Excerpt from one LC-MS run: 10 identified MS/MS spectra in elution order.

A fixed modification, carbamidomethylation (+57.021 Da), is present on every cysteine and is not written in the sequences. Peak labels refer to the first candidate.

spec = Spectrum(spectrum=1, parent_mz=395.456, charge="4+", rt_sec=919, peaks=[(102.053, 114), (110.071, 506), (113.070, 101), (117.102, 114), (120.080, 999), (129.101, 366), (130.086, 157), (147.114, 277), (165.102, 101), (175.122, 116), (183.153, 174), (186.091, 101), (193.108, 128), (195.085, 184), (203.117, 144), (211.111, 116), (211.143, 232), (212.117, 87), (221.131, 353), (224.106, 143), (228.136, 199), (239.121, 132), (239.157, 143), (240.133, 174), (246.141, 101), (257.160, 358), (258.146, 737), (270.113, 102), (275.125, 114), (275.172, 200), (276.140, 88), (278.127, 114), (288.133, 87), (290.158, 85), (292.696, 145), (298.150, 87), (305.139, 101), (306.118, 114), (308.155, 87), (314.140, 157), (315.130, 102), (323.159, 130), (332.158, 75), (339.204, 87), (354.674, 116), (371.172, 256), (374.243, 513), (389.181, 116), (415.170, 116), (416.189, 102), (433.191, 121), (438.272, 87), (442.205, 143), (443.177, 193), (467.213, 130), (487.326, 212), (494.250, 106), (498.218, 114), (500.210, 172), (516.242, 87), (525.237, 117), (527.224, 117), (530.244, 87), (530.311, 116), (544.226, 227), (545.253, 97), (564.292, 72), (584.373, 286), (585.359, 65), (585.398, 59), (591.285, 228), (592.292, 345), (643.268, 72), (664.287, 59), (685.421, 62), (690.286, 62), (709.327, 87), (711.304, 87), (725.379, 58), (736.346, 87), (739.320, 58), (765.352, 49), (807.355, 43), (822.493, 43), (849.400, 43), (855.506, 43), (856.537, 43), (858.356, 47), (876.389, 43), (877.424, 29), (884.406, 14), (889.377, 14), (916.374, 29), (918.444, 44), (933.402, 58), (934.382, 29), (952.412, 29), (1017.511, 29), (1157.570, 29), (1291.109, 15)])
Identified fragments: 102.053 = a1+; 110.071 = immonium H; 120.080 = immonium F; 129.101 = y1-H2O+; 130.086 = y1-NH3+; 147.114 = y1+; 257.160 = y2-H2O+; 258.146 = y2-NH3+; 270.113 = b3-H2O+; 275.172 = y2+; 292.696 = y5++; 374.243 = y3+; 438.272 = internal PIVQ; 487.326 = y4+; 498.218 = b9++; 564.292 = y10-NH3++; 584.373 = y5+; 685.421 = y6+; 725.379 = y13++; 739.320 = b7-H2O+; 822.493 = y7+; 876.389 = b8-H2O+
Putative peptide: EGTFQGHHTPIVQK (confident, 99%)
Theoretical neutral mass: 1577.7950 Da; Matched intensity: 40%; From protein: Cytochrome c oxidase subunit 3 (MT-CO3, O79433); Location: 64-77; Residues the ladder does not order: G2-H7

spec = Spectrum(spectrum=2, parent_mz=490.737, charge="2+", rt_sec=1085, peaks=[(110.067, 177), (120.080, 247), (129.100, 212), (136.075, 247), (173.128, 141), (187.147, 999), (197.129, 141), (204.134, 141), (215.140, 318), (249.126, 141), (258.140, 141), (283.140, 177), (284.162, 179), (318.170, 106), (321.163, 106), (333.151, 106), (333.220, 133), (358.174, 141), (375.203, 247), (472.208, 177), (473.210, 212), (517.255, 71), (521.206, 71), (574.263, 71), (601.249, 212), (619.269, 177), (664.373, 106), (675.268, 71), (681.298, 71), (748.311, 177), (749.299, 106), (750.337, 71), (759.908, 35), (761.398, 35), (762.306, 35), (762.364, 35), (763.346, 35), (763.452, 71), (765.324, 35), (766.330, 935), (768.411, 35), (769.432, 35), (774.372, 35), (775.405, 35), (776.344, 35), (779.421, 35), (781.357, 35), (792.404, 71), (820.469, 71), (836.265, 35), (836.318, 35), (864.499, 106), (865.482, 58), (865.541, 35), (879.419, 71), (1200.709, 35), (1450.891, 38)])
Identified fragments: 120.080 = immonium F; 187.147 = a2+; 197.129 = b2-H2O+; 204.134 = y2+; 215.140 = b2+; 358.174 = y4-NH3+; 375.203 = y4+; 472.208 = y5-H2O+; 601.249 = y6-H2O+; 619.269 = y6+; 749.299 = y7-NH3+; 766.330 = y7+; 879.419 = y8+
Putative peptide: TLFEDGNGK (confident, 99%)
Theoretical neutral mass: 979.4611 Da; Matched intensity: 51%; From protein: Choline transporter-like protein (SLC44A5, A0A5F9C2E5); Location: 202-210; Residues the ladder does not order: E4-D5, G6-N7, G8-K9

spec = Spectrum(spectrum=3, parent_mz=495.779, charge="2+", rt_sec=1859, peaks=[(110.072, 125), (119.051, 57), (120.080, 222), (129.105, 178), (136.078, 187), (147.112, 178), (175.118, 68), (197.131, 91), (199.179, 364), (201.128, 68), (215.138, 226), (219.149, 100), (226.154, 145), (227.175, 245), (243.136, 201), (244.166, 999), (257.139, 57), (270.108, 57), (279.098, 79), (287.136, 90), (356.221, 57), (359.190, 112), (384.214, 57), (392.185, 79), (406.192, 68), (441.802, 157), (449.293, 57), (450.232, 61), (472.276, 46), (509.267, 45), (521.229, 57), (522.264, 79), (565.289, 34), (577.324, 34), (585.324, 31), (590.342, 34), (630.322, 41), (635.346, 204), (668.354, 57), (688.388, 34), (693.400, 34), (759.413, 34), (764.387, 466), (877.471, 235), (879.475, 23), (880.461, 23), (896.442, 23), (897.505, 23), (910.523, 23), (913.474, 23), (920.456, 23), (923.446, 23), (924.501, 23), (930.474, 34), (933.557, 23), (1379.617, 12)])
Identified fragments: 136.078 = immonium Y; 147.112 = y1+; 199.179 = a2+; 215.138 = internal LE-CO; 227.175 = b2+; 243.136 = internal LE; 244.166 = y2+; 279.098 = internal YD; 356.221 = b3+; 359.190 = y3+; 392.185 = internal LYD; 521.229 = internal ELYD; 522.264 = y4+; 635.346 = y5+; 764.387 = y6+; 877.471 = y7+
Putative peptide: ILELYDPK (confident, 99%)
Theoretical neutral mass: 989.5433 Da; Matched intensity: 62%; From protein: Cilia- and flagella-associated protein 44 (CFAP44, G1T030); Location: 474-481; Residues the ladder does not order: none

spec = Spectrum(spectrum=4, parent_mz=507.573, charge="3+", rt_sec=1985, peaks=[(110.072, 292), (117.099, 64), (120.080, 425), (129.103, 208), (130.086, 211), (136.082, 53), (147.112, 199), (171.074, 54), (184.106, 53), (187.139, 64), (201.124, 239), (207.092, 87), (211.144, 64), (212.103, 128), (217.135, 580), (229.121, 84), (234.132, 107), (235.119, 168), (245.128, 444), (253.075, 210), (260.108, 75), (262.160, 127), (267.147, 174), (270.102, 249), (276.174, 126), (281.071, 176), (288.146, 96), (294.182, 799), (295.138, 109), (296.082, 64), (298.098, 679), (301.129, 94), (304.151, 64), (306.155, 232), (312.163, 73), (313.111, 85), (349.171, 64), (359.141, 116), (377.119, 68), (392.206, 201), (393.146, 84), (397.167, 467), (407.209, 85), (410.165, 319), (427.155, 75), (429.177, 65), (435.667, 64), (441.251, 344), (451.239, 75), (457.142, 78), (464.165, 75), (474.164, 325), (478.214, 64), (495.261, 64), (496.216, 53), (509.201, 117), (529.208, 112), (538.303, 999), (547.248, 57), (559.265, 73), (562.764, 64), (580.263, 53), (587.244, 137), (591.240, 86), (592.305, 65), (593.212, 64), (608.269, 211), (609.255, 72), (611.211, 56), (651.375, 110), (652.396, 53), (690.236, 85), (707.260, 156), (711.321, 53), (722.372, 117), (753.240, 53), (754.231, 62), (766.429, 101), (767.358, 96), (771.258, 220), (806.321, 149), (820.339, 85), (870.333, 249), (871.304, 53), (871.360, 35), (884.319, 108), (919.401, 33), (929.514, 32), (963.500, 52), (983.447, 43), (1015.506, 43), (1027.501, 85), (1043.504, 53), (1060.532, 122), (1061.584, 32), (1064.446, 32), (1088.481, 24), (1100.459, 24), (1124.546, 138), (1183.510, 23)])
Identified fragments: 110.072 = immonium H; 120.080 = immonium F; 129.103 = y1-H2O+; 130.086 = y1-NH3+; 147.112 = y1+; 260.108 = b2+; 276.174 = y2-H2O+; 294.182 = y2+; 359.141 = internal PNM[Oxidation]; 397.167 = b3+; 427.155 = b7-NH3++; 435.667 = b7++; 441.251 = y3+; 474.164 = internal PNM[Oxidation]D; 538.303 = y4+; 591.240 = b5-NH3+; 608.269 = b5+; 711.321 = y11++; 766.429 = y6+; 870.333 = b7+; 963.500 = y8-CH4SO+; 1027.501 = y8+; 1124.546 = y9+
Putative peptide: VCHPNM[Oxidation]DLPFFK (confident, 99%)
Theoretical neutral mass: 1519.6952 Da; Matched intensity: 40%; From protein: Zonadhesin (ZAN, P57999); Location: 1415-1426; Residues the ladder does not order: none

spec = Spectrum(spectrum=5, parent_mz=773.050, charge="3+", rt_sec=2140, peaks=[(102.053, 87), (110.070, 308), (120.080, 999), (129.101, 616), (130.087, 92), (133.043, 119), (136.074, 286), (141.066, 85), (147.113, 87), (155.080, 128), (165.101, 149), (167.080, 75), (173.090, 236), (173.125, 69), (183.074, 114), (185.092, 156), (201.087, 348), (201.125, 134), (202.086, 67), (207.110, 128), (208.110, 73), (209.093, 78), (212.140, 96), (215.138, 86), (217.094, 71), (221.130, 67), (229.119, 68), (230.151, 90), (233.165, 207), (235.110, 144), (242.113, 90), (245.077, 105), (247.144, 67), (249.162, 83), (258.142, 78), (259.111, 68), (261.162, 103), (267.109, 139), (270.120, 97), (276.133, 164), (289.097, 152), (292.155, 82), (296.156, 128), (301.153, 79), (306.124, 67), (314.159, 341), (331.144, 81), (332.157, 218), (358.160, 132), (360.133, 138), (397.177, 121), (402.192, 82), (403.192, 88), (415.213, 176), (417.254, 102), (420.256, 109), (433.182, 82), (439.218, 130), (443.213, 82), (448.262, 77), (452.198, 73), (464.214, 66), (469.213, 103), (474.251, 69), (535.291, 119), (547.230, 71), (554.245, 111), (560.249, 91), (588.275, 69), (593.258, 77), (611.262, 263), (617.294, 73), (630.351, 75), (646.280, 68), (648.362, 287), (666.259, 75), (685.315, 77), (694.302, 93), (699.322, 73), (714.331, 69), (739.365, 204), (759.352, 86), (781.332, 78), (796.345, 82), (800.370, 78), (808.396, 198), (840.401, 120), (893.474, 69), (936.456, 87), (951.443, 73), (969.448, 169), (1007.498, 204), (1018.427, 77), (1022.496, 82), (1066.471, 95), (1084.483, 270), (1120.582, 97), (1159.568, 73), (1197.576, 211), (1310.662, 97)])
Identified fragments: 129.101 = y1-H2O+; 130.087 = y1-NH3+; 133.043 = immonium C(cam); 136.074 = immonium Y; 147.113 = y1+; 258.142 = y2-H2O+; 332.157 = b3-NH3+; 358.160 = internal LDE; 360.133 = internal CQA; 439.218 = y3+; 448.262 = b4+; 464.214 = internal KGDY; 535.291 = b5+; 554.245 = y4+; 593.258 = y5-H2O+; 611.262 = y5+; 630.351 = b6-H2O+; 648.362 = b6+; 739.365 = y6+; 808.396 = b7+; 840.401 = y7+; 936.456 = b8+; 951.443 = y8-H2O+; 969.448 = y8+; 1007.498 = b9+; 1066.471 = y9-H2O+; 1084.483 = y9+; 1120.582 = b10+; 1197.576 = y10+; 1310.662 = y11+
Putative peptide: KYGVSLCQAILDETKGDYEK (confident, 99%)
Theoretical neutral mass: 2316.1308 Da; Matched intensity: 36%; From protein: Annexin A1 (ANXA1, P51662); Location: 318-337; Residues the ladder does not order: K1-V4, Y18-E19

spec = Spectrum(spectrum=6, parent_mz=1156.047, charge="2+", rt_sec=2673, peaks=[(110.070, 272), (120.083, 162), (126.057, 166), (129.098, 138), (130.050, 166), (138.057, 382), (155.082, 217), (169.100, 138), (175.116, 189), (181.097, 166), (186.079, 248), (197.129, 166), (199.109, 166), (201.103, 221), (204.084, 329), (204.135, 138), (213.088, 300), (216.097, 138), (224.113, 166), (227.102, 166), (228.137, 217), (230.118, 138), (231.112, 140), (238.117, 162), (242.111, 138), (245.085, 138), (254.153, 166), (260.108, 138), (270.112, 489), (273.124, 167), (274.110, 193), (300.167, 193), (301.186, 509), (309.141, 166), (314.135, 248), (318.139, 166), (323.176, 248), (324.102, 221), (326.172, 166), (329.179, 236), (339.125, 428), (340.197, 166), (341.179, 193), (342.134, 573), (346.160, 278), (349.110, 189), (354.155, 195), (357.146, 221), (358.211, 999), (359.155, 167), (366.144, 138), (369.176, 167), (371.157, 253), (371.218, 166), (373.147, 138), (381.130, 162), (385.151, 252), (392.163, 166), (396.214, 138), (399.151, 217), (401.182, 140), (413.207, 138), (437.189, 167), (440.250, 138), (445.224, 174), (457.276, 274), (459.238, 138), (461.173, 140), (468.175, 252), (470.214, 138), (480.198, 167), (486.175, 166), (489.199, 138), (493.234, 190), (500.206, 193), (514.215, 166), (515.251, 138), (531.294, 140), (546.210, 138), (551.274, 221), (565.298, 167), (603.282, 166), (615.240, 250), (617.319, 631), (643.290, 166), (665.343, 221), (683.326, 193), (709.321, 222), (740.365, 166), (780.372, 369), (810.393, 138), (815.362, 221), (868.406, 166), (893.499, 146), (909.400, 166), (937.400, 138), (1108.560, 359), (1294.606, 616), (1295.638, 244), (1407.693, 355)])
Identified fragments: 120.083 = immonium F; 204.135 = y2+; 216.097 = b3+; 242.111 = internal SGP; 301.186 = y3+; 329.179 = internal SQL; 340.197 = y4-H2O+; 341.179 = y4-NH3+; 358.211 = y4+; 399.151 = internal GPDE; 437.189 = internal LYC; 440.250 = y5-NH3+; 457.276 = y5+; 489.199 = internal PDEF; 617.319 = y6+; 780.372 = y7+; 1108.560 = y10+; 1294.606 = y12+; 1407.693 = y13+
Putative peptide: ASGPDEFSLIGESQLYCVGPGK (fairly confident, 90%)
Theoretical neutral mass: 2310.0838 Da; Matched intensity: 27%; Residues the ladder does not order: A1-G3, P4-L9, G11-E12, S13-L15, G21-K22

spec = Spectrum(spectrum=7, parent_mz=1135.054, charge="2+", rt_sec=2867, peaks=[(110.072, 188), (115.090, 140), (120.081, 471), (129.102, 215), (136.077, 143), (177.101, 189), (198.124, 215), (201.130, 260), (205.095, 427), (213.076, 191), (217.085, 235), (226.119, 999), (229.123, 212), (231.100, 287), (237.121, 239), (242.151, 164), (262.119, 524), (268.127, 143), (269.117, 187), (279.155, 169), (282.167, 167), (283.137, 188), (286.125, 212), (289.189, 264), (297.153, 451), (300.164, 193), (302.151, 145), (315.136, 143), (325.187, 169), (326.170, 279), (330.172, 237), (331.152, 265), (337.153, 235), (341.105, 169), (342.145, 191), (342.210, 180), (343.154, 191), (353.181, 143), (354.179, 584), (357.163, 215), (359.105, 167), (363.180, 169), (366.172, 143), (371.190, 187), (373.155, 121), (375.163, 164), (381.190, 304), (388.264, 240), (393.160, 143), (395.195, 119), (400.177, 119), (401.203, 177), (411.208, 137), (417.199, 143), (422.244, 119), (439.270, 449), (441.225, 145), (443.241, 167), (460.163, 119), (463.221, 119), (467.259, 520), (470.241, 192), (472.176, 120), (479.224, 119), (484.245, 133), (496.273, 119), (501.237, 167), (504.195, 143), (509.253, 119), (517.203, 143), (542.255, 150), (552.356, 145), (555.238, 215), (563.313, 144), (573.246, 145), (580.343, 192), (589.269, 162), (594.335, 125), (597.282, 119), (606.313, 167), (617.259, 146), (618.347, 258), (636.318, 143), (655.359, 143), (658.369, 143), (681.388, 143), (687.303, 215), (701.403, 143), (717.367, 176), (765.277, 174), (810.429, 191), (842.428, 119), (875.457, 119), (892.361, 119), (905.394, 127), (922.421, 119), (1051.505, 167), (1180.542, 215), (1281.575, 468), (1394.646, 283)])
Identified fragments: 120.081 = immonium F; 129.102 = y1-H2O+; 177.101 = a2+; 205.095 = b2+; 262.119 = b3+; 289.189 = y3+; 618.347 = y6+; 875.457 = b9+; 1051.505 = y9+; 1180.542 = y10+; 1281.575 = y11+; 1394.646 = y12+
Putative peptide: GFGFPQAGLITECCITEVAAK (fairly confident, 90%)
Theoretical neutral mass: 2268.0919 Da; Matched intensity: 17%; From protein: Aldehyde oxidase 1 (AOX1, P80456); Location: 918-938; Residues the ladder does not order: G1-F2, F4-L9, C13-I15, T16-V18, A19-K21

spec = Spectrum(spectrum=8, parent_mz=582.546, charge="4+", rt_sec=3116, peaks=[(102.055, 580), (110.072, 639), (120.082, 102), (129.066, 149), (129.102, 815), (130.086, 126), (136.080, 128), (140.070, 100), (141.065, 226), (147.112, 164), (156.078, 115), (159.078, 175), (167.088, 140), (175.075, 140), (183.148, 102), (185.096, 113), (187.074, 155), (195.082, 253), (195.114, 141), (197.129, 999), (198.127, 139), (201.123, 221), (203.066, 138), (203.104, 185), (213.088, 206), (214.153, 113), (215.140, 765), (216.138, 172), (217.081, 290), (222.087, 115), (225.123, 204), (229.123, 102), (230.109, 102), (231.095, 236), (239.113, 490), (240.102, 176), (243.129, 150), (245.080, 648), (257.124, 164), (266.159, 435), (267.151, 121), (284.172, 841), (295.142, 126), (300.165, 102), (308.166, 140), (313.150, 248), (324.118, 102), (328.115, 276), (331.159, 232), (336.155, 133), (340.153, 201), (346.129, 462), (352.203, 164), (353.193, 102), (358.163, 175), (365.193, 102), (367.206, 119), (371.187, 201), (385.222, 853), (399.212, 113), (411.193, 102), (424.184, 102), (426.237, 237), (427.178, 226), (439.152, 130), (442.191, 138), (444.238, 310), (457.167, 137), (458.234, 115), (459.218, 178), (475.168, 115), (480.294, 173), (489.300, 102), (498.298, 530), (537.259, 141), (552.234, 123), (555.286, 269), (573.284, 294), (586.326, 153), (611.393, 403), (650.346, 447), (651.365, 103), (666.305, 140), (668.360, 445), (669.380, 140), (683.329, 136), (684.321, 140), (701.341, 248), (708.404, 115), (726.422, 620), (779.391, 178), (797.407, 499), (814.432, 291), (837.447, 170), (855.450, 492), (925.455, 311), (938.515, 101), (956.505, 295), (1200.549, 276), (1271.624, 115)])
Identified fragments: 102.055 = a1+; 110.072 = immonium H; 129.102 = y1-H2O+; 130.086 = y1-NH3+; 147.112 = y1+; 203.066 = internal DS; 215.140 = a2+; 225.123 = b2-H2O+; 239.113 = internal TH; 243.129 = b2+; 266.159 = y2-H2O+; 284.172 = y2+; 313.150 = internal DSK-H2O; 331.159 = internal DSK; 340.153 = b3-H2O+; 358.163 = b3+; 367.206 = y3-H2O+; 385.222 = y3+; 399.212 = b7-H2O++; 427.178 = b4-H2O+; 475.168 = internal DETE; 480.294 = y4-H2O+; 498.298 = y4+; 555.286 = b5-H2O+; 573.284 = b5+; 611.393 = y5+; 668.360 = b6-H2O+; 708.404 = y6-H2O+; 726.422 = y6+; 797.407 = b7-H2O+; 837.447 = y7-H2O+; 855.450 = y7+; 925.455 = b8-H2O+; 956.505 = y8+; 1271.624 = y11+
Putative peptide: ELDSKLEQLADETEDLLTHK (confident, 99%)
Theoretical neutral mass: 2326.1540 Da; Matched intensity: 51%; From protein: Tektin (TEKT1, G1U264); Location: 76-95; Residues the ladder does not order: E1-L2, S4-K5, L6-L9, A10-E12

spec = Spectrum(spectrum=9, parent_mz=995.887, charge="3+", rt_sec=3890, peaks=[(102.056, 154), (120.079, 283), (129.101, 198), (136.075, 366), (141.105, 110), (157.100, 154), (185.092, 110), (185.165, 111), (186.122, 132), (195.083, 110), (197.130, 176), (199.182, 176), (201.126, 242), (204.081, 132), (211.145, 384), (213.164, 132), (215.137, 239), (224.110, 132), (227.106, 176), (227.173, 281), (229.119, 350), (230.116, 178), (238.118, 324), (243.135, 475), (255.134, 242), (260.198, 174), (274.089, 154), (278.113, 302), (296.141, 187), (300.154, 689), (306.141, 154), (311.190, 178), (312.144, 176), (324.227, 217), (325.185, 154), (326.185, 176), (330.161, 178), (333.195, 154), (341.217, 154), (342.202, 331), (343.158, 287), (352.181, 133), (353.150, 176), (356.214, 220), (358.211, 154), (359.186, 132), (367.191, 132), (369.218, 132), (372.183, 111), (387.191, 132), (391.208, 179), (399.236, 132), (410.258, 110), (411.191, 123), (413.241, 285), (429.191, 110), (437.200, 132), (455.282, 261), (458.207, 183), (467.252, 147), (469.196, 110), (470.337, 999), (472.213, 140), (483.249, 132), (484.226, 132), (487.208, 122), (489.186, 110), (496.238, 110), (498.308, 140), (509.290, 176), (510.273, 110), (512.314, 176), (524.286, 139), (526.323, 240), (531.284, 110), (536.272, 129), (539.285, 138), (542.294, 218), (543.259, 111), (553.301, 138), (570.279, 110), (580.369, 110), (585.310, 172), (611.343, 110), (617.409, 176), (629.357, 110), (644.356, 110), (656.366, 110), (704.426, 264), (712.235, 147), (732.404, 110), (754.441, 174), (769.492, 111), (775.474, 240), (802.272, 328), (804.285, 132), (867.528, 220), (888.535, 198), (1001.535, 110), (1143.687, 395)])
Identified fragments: 102.056 = immonium E; 120.079 = immonium F; 129.101 = y1-H2O+; 136.075 = immonium Y; 260.198 = y2+; 300.154 = b3+; 342.202 = internal DIL; 369.218 = internal PSAI; 413.241 = b4+; 470.337 = y4+; 487.208 = internal EELD; 526.323 = b5+; 617.409 = y5+; 704.426 = y6+; 754.441 = b7+; 775.474 = y7+; 867.528 = b8+; 1143.687 = b10+
Putative peptide: ADILLVELLYNVEELDPSAIASFPLLK (fairly confident, 90%)
Theoretical neutral mass: 2984.6362 Da; Matched intensity: 28%; Residues the ladder does not order: A1-I3, V6-E7, L9-Y10, N11-I20, P24-L25, L26-K27

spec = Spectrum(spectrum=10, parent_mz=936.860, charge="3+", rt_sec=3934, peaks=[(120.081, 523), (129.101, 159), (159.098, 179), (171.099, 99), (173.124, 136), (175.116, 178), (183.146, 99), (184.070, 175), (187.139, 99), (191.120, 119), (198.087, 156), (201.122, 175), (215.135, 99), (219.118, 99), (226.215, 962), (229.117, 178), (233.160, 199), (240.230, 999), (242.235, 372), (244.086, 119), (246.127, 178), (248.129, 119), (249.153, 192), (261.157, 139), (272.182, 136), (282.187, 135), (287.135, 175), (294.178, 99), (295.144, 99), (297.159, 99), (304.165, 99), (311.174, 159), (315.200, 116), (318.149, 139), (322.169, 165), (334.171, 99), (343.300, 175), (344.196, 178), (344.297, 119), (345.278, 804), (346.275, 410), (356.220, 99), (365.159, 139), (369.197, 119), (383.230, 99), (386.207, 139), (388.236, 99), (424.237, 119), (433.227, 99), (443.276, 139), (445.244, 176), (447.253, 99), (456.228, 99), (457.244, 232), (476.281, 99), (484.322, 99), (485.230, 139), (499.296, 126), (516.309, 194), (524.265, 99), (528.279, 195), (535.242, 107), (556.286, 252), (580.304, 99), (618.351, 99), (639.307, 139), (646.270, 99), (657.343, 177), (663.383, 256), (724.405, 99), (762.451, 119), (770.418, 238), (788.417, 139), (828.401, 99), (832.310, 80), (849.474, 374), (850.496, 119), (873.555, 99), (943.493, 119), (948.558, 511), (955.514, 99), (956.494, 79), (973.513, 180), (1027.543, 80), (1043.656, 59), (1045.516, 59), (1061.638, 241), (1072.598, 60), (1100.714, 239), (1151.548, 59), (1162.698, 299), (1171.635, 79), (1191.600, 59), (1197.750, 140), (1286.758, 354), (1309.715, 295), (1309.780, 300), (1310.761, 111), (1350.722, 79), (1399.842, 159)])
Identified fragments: 120.081 = immonium F; 175.116 = y1+; 287.135 = y2-NH3+; 304.165 = y2+; 386.207 = y3-NH3+; 445.244 = internal PIYA; 485.230 = b4-H2O+; 499.296 = y4-NH3+; 516.309 = y4+; 556.286 = b5-H2O+; 663.383 = y5+; 762.451 = y6+; 770.418 = b7-H2O+; 788.417 = b7+; 849.474 = y7+; 948.558 = y8+; 973.513 = b10+; 1061.638 = y9+; 1162.698 = y10+; 1171.635 = b12+
Putative peptide: EPIYATIGAGVVNTIFTIVSVFLVER (fairly confident, 90%)
Theoretical neutral mass: 2807.5473 Da; Matched intensity: 25%; Residues the ladder does not order: E1-I7, G8-G10, N13-F16, L23-V24

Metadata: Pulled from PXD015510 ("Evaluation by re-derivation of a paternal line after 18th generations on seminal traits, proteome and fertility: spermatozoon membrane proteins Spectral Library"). Origin (species): Oryctolagus cuniculus cuniculus. The sample: strain: paternal line R; material: spermatozoa. Cleavage enzyme: trypsin. MS/MS acquired on TripleTOF 5600.